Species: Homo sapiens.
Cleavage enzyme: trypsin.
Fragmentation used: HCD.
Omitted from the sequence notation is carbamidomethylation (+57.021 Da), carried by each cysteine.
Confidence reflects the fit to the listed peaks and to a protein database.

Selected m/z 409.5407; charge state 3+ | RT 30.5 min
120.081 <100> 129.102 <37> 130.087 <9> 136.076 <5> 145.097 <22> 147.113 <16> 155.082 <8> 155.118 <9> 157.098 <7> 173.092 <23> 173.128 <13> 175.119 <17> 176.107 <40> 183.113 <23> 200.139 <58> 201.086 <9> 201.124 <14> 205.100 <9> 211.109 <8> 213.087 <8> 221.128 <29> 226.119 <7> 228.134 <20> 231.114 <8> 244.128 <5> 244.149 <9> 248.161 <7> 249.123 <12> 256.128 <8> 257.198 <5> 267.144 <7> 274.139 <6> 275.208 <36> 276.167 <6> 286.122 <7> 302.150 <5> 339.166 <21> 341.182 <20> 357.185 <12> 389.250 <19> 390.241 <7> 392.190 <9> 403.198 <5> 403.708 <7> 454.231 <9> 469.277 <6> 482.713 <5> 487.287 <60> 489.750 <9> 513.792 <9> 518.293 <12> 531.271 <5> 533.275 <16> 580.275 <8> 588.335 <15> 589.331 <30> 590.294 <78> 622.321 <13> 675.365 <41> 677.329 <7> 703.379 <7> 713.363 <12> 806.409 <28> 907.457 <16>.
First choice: FTATMSTPDKK
Reliability: 99%
Chemical formula: C53H87N13O18S; Theoretical neutral mass: 1225.6013 Da; Protein match: Protein lin-9 homolog (LIN9, Q5TKA1); Residues: 90-100; Organism: Homo sapiens; Observed mass: 1225.600 Da
Ion assignments:
120.081  imm F
129.102  y1-H2O
130.087  y1-NH3
147.113  y1
221.128  a2
231.114  b2-H2O
244.149  y4^2
249.123  b2
256.128  internal-TAT-H2O
257.198  y2-H2O
274.139  internal-TAT
275.208  y2
302.150  b3-H2O
341.182  internal-PDK
403.198  b4-H2O
403.708  y7^2
454.231  y8^2
469.277  y4-H2O
487.287  y4
489.750  y9^2
531.271  y10-H2O^2
588.335  y5
675.365  y6
806.409  y7
907.457  y8